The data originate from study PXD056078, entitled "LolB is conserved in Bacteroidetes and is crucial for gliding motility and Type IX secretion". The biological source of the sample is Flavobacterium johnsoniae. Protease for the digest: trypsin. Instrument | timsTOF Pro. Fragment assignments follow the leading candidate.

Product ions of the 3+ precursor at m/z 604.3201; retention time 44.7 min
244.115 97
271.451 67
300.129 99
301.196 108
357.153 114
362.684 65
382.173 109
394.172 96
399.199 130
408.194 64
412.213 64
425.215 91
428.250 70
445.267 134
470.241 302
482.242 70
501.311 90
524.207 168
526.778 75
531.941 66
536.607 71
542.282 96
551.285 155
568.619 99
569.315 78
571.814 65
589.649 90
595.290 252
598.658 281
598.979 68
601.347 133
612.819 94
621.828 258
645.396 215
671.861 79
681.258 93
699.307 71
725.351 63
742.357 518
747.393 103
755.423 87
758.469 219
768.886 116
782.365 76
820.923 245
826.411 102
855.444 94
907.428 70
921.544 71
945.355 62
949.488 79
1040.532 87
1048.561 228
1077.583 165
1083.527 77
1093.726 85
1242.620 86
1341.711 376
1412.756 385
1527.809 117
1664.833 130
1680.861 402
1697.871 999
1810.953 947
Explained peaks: [(1697.871, "y14"), (1810.953, "p"), (742.357, "y5"), (1680.861, "y14-NH3"), (1412.756, "y11"), (1341.711, "y10"), (470.241, "b5"), (621.828, "y9 2+"), (595.290, "y4"), (820.923, "y13 2+"), (551.285, "b6-H2O"), (399.199, "b4"), (357.153, "int. GNNA"), (382.173, "b4-NH3"), (300.129, "int. NNA"), (855.444, "y6"), (612.819, "y9-H2O 2+"), (569.315, "b6")]
ID: LGNNAVTTK[Carbamidomethyl]LFWDKF
Assignment confidence: 0.70